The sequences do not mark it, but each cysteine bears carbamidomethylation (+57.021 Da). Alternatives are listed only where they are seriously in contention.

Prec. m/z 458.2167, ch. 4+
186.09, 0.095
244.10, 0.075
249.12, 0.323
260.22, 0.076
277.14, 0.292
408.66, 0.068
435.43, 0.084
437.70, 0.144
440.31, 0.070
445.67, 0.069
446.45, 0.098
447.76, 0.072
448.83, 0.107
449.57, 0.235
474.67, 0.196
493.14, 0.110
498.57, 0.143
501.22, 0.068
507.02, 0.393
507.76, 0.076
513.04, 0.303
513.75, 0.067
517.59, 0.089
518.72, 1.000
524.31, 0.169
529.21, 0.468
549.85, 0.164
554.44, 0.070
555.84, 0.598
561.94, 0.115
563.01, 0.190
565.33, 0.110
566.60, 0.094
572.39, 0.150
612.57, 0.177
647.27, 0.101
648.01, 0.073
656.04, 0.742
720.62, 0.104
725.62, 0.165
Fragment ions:
* 260.22 = y2+ +IK
* 498.57 = y8++
* 563.01 = y9++ +E
* 612.57 = y10++ +V
* 408.66 = y10+++
* 656.04 = y11++ +S
* 437.70 = y11+++
* 720.62 = y12++ +E
* 518.72 = y13+++ +N
* 277.14 = b2+ +FE
* 249.12 = a2+
* 561.94 = y14+++ or b14+++
Putative IDs:
  FENESVEHFANHEIK	0.50
  FENESVEHFANHELK	0.50
Mass alone cannot separate the I and L versions.
Neutral mass: 1828.838 Da

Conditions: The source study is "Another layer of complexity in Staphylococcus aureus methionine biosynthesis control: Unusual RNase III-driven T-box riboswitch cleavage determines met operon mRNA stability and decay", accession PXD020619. Taxon: Staphylococcus aureus subsp. aureus str. Newman. Conditions of this sample: strain: Newman; material: cells; medium: chemically defined medium without methionine; treatment: methionine addition after methionine deprivation; dose: 10 mM methionine; time: 60 min after methionine addition; method: Orbitrap Elite, label-free. Cleavage enzyme: trypsin. Frag. method: CID. Fragment masses are of low resolution, good to about 0.5 m/z.